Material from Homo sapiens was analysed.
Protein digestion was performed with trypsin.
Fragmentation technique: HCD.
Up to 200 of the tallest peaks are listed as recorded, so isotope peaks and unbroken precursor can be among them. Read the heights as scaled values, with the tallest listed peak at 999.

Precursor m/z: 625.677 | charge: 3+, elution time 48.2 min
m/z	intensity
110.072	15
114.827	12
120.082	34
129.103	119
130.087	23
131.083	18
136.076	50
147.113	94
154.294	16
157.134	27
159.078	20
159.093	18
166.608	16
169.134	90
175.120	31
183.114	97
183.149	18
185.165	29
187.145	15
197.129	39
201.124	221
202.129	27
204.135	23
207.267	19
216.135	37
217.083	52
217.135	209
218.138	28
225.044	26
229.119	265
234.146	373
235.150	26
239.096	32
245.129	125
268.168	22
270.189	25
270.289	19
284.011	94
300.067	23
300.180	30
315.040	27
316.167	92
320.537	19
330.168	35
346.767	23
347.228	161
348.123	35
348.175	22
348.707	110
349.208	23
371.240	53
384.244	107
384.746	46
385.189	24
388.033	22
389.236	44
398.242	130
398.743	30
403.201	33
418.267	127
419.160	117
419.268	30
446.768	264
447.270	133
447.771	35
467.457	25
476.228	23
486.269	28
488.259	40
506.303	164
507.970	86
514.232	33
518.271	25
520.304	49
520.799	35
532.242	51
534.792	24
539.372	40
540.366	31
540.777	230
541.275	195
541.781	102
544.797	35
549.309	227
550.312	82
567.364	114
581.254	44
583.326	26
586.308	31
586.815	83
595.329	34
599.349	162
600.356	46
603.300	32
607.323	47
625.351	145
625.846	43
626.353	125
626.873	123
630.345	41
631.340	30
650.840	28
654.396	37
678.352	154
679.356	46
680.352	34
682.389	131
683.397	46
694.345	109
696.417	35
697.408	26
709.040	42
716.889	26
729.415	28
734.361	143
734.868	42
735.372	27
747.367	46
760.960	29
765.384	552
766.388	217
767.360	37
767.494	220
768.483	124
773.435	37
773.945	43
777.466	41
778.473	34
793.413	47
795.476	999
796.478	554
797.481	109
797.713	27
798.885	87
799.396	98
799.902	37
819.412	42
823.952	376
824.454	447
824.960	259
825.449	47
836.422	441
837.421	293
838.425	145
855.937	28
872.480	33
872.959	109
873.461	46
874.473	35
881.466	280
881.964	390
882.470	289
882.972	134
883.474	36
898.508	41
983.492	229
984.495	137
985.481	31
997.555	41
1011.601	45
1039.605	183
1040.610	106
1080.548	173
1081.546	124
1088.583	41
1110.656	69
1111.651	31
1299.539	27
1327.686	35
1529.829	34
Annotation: 147.113 (y1); 234.146 (y2); 347.228 (y3); 418.267 (y4); 549.309 (y5); 678.352 (y6); 765.384 (y7); 836.422 (y8); 983.492 (y9); 1080.548 (y10); 540.777 (y10++); 716.889 (y13++); 773.435 (y14++); 823.952 (y15++); 881.466 (y16++); 229.119 (b2); 330.168 (b3); 599.349 (b5); 300.180 (b5++); 348.707 (b6++); 795.476 (b7); 398.242 (b7++); 446.768 (b8++); 1039.605 (b9); 520.304 (b9++); 129.103 (y1-H2O); 130.087 (y1-NH3); 216.135 (y2-H2O); 747.367 (y7-H2O); 872.959 (y16-NH3++); 777.466 (b7-H2O); 389.236 (b7-H2O++); 201.124 (a2); 1011.601 (a9); 131.083 (int. AS-CO); 159.078 (int. AS); 169.134 (int. PV-CO); 197.129 (int. PV); 217.083 (int. DT); 217.135 (int. PF-CO); 245.129 (int. PF); 316.167 (int. PFA); 348.123 (int. SEM); 371.240 (int. TLR); 403.201 (int. PFAS); 419.160 (int. ASEM); 486.269 (int. DTLR); 532.242 (int. PFASE); 120.082 (Imm-F); 202.129 (a2 iso1); 218.138 (int. PF-CO iso1); 235.150 (y2 iso1); 349.208 (b6++ iso1); 398.743 (b7++ iso1); 419.268 (y4 iso1); 447.270 (b8++ iso1); 447.771 (b8++ iso2); 541.275 (y10++ iso1); 541.781 (y10++ iso2); 550.312 (y5 iso1); 600.356 (b5 iso1); 679.356 (y6 iso1); 766.388 (y7 iso1); 778.473 (b7-H2O iso1); 796.478 (b7 iso1); 797.481 (b7 iso2); 824.454 (y15++ iso1); 824.960 (y15++ iso2); 837.421 (y8 iso1); 838.425 (y8 iso2); 873.461 (y16-NH3++ iso1); 881.964 (y16++ iso1); 882.470 (y16++ iso2); 882.972 (y16++ iso3); 984.495 (y9 iso1); 1040.610 (b9 iso1); 1081.546 (y10 iso1)
Leading candidate: IDTLRPVPFASEMAISK
Estimated confidence: 99%
Close rivals: -
Chemical formula: C84H139N21O25S; Share of listed intensity explained: 72%; Cleavages seen: 16 of 16; Precursor neutral mass: 1874.009 Da; Order taken from the database: none